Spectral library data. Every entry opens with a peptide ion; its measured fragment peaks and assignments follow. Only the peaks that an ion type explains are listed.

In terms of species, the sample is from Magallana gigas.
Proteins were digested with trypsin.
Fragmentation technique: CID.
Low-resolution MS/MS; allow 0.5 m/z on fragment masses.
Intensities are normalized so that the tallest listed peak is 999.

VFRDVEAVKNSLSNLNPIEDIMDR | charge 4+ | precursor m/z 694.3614
421.32 135 y3
494.96 722 y8++
558.52 363 b15+++
596.49 356 b16+++
649.45 134 y5
666.52 310 b18+++
680.06 131 b12++
723.73 72 b13++
760.39 95 y6-H2O
778.49 272 y6
780.69 579 b14++
817.65 76 b7
828.18 113 b15-H2O++
837.20 513 b15++
891.62 72 y7
894.03 999 b16++
916.46 166 b8
988.51 552 y8
989.48 175 y8 isotope
1102.50 104 y9
1121.49 87 b20++
How sure: secure, 99%

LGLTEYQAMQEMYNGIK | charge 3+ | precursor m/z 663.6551
431.41 189 y4
492.03 619 y8++
514.28 443 b5
557.26 345 y9++
568.46 197 b10++
592.67 177 y10++
594.43 828 y5
595.41 190 y5 isotope
632.99 999 b11++
677.27 179 b6
698.55 290 b12++
725.40 655 y6
738.65 418 y12++
779.72 187 b13++
805.34 336 b7
837.35 181 y7-NH3 or b14++
854.44 644 y7
855.56 171 y7 isotope
865.33 363 b15++
876.36 829 b8
922.08 973 b16++
982.44 416 y8
983.48 182 y8 isotope
1007.40 314 b9
1008.41 182 b9 isotope
1264.50 344 b11
How sure: secure, 99%

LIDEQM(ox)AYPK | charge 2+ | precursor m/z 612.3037
199.20 73 a2
226.23 81 y2-H2O
227.22 86 b2
244.26 335 y2
389.29 55 y3-H2O
407.31 179 y3
478.23 63 y4
499.37 115 y8++
555.85 54 y9++
603.42 283 prec-H2O++
625.45 43 y5
735.35 48 y6-H2O
746.44 55 b6
753.35 172 y6
754.32 61 y6 isotope
799.39 44 b7-H2O
817.38 121 b7
882.36 110 y7
962.34 110 b8-H2O
980.31 717 b8
981.34 112 b8 isotope
997.43 999 y8
998.52 144 y8 isotope
How sure: secure, 99%

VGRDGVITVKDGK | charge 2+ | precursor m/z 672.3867
204.13 32 y2
319.30 69 y3
428.31 85 b4
447.36 37 y4
546.39 19 y5
562.06 89 b11-H2O++
571.07 286 b11++
584.36 37 b6
585.52 16 b6 isotope
599.64 96 b12++
647.47 37 y6
663.67 999 prec-H2O++
697.47 95 b7
698.47 24 b7 isotope
780.51 29 b8-H2O
798.47 47 b8
869.59 40 a9
897.58 168 b9
916.60 40 y9
917.60 14 y9 isotope
1025.66 175 b10
1026.75 54 b10 isotope
1140.69 171 b11
1141.70 71 b11 isotope
1197.67 12 b12
How sure: secure, 99%